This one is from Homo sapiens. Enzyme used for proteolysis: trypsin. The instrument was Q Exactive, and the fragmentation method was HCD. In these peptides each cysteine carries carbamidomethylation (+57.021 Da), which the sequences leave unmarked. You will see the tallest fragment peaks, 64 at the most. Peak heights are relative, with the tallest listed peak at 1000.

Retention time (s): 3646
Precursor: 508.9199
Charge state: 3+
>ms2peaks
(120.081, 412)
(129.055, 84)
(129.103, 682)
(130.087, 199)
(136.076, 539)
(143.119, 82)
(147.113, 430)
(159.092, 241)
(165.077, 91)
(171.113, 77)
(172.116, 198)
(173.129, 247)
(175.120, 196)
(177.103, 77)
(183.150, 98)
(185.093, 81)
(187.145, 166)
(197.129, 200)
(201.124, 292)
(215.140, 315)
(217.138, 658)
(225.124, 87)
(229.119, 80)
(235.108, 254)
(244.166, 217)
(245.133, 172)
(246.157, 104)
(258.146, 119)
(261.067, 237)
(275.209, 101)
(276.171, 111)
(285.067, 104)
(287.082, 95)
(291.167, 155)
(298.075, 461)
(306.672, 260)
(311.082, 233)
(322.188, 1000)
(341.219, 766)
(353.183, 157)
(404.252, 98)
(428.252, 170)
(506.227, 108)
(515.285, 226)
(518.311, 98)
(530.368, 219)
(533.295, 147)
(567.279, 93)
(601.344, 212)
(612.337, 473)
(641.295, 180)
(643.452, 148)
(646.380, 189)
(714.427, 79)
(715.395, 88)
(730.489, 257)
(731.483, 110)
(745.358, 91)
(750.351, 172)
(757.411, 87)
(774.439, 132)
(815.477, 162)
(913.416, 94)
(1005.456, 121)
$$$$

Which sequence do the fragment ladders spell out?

The precursor, m/z 508.9199 with charge state 3+, has neutral mass 1523.738 Da.

From the C-terminus, the y series, with water plus one proton (19.018) as its origin:
y1 147.113: +128.095 = K
y2 244.166: +97.053 = P
y3 341.219: +97.053 = P
y4 428.252: +87.033 = S
y5 515.285: +87.033 = S
y6 612.337: +97.052 = P
y 1005.456: +393.119 = a gap, not read here
Last y -> MH+ (whole peptide): 519.29 = a gap, not read here

In the b series, reading runs from the N-terminus and begins at a proton (1.007):
b2 245.133: +244.126 = possibly F + P, or L/I + M (order not shown)
b 750.351: +505.218 = a gap, not read here
b 913.416: +163.065 = Y

Given the precursor mass, the b ion at 245.133 and the y ion at 1005.456 break bonds that are 275.16 apart: possibly F + K (order not shown)
Given the precursor mass, the b ion at 750.351 and the y ion at 1005.456 break bonds that are 230.05 apart: tentatively D + D

Combined: <244.126><275.16><230.05>YPSSPPK. These steps give only the mass of each gap.

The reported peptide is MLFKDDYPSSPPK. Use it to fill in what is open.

Gap 244.126 -> ML (244.125)
Gap 275.16 -> FK (275.163)
Gap 230.05 -> DD (230.054)
Its calculated mass is 1523.733 Da, and the precursor gives 1523.738.

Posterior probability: 0.99
Peak labels: 120.081 imm(F), 129.103 y1-H2O, 130.087 y1-NH3, 136.076 imm(Y), 147.113 y1, 171.113 y3²⁺, 217.138 a2, 244.166 y2, 245.133 b2, 258.146 y5²⁺, 306.672 y6²⁺, 341.219 y3, 428.252 y4, 506.227 int. FKDD, 515.285 y5, 567.279 y10²⁺, 612.337 y6, 641.295 b11²⁺, 750.351 b6, 913.416 b7, 1005.456 y9